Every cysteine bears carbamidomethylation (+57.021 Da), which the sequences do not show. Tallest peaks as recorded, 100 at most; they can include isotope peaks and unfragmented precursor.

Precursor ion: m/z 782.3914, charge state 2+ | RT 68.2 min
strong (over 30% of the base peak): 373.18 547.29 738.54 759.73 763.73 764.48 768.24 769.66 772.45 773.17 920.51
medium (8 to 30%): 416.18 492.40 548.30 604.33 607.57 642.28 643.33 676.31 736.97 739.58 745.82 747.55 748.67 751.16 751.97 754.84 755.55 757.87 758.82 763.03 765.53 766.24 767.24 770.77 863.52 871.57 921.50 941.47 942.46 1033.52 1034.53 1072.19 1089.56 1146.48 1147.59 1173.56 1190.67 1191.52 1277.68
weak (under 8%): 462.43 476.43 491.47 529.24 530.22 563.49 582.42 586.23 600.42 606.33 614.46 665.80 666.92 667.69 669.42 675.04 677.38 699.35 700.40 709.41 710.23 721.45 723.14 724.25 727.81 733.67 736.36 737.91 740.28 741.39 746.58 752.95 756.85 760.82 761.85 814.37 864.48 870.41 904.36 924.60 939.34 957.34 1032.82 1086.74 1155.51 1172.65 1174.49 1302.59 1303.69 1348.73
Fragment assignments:
y4 492.40
y5 607.57
y7 871.57
y8 942.46
y9 1089.56
y10 1190.67
y11 1277.68
y12 1348.73
y8-H2O 924.60
y10-H2O 1172.65
b6-H2O 604.33
b7-NH3 676.31
precursor-H2O 2+ 773.17
b7-NH3 iso1 677.38
Peptide matches: {"NTASTFATYDLPTR[Label:13C(6)]": 0.99}
Monoisotopic mass: 1562.7672 Da | Precursor error: +0.7 ppm | Bonds covered: 8 of 13 | Protein match: Cell wall integrity and stress response component 2 (WSC2, P53832) | Taxon: Saccharomyces cerevisiae | Observed mass: 1562.768 Da | Residues the ladder does not order: N1-T2, T8-Y9, L11-R14

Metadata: This one is from Saccharomyces cerevisiae. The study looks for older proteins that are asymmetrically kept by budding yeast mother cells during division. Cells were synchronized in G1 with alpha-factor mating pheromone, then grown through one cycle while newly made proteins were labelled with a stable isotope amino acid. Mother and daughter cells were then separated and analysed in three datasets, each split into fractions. Conditions of this sample: material: daughter cells; treatment: alpha-factor synchronization; time: one cell cycle after G1 release; fraction: fraction 8. The protease here was trypsin. The mass spectrometer was LTQ Orbitrap. Fragment masses are of low resolution, good to about 0.5 m/z.